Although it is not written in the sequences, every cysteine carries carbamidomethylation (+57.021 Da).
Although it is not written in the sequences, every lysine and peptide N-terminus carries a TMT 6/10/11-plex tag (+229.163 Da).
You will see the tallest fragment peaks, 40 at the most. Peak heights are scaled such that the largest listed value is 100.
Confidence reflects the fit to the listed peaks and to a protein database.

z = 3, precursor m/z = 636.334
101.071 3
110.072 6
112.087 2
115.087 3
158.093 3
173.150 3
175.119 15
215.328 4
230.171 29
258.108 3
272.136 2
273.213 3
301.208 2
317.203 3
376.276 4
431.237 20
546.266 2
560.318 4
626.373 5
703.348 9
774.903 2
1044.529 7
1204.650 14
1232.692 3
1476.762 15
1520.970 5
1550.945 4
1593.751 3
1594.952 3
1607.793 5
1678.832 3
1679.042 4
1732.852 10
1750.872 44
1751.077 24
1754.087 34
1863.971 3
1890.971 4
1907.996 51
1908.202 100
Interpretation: AGTEDTAKEDAANR (0.90)
Modifications: only the fixed ones | Intensity explained: 27% | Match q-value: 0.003 | Neutral mass: 1905.980 Da | Stretches of unproven order: G2-D5, T6-K8, A11-N13
Annotated peaks:
- y_1, 175.12
- y_4, 431.24
- y_5, 546.27
- y_9, 1204.65
- b_1, 301.21
- b_5, 703.35
- b_8, 1232.69
- b_10, 1476.76
- y_1-NH3, 158.09
- y_2-NH3, 272.14
- a_1, 273.21
- internal-DAA, 258.11
- imm(R-NH3), 112.09
- cleaved tag, 230.17

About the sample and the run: organism=Homo sapiens. Sample conditions: strain: iPSC line with NKX2-1 GFP and SFTPC tdTomato reporters; material: iPSC-derived alveolar epithelial type 2 cells; genotype: doxycycline-inducible KRAS G12D in AAVS1; extract: whole proteome; tmt mix: doxycycline vs vehicle. Protease for the digest: trypsin. Acquisition instrument: Q Exactive HF-X. Fragments with a clear isotope pattern were recalculated as singly charged ions.